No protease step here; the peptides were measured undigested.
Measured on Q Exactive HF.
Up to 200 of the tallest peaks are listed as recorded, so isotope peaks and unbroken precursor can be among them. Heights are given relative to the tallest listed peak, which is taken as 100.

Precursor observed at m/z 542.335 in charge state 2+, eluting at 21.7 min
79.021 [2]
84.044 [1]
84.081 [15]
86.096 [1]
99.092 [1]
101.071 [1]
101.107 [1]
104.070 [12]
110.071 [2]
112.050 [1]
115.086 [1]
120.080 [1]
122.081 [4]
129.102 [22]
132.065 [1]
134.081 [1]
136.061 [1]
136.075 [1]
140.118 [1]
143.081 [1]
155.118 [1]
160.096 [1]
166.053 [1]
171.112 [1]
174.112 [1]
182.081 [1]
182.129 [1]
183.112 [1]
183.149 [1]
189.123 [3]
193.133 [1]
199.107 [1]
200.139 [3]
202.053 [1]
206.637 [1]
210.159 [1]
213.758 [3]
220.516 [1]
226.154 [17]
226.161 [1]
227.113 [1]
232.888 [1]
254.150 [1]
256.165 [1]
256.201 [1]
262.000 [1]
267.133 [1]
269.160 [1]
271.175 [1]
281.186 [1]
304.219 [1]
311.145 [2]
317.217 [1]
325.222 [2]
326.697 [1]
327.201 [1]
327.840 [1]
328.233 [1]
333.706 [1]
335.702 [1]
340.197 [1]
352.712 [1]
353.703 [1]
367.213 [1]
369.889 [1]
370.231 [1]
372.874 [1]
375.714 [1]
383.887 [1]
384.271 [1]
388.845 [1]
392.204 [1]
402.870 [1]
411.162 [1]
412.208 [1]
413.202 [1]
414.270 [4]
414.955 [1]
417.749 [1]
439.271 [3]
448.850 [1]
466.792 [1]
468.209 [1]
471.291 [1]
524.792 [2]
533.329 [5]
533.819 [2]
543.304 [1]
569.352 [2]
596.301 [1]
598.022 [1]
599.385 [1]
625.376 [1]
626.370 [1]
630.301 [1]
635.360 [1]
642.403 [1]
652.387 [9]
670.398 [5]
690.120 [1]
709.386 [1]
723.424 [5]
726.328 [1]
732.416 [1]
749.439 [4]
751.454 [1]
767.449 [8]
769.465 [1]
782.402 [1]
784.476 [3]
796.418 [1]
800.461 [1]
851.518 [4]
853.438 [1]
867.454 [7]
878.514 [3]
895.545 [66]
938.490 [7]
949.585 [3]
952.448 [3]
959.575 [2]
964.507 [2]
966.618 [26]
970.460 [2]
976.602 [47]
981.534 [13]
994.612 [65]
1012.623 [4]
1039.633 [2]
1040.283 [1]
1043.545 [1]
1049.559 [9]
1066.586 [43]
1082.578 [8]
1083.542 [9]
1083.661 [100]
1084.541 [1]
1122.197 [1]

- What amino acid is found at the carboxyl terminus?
  That is alanine (A).

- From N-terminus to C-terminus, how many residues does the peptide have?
  It has 10 residues.

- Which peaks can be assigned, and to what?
  189.123 is y2 +VA; 317.217 is y3 +K; 414.270 is y4 +P; 384.271 is b3 +KVR; 569.352 is b5 +GQ; 670.398 is b6 +T; 335.702 is b6 2+; 767.449 is b7 +P; 895.545 is b8 +K; 994.612 is b9 +V; 171.112 is y2-H2O; 210.159 is b2-H2O; 652.387 is b6-H2O; 326.697 is b6-H2O 2+; 749.439 is b7-H2O; 375.714 is b7-NH3 2+; 878.514 is b8-NH3; 439.271 is b8-H2O 2+; 976.602 is b9-H2O; 101.107 is a1; 642.403 is a6; 966.618 is a9; 533.329 is precursor-H2O 2+; 533.819 is precursor-NH3 2+; 1083.661 is precursor; 325.222 is internal PKV; 327.201 is internal TPK; 84.044 is Q-NH3 immonium; 84.081 is K-NH3 immonium; 101.071 is Q immonium

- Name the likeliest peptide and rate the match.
  KVRGQTPKVA
Match confidence: very strong

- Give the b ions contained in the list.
  b3, b5, b6, b7, b8 and b9.

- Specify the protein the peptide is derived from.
  Ubiquitin-like FUBI-ribosomal protein eS30 fusion protein (FAU, P62861, Homo sapiens), residues 85 to 94.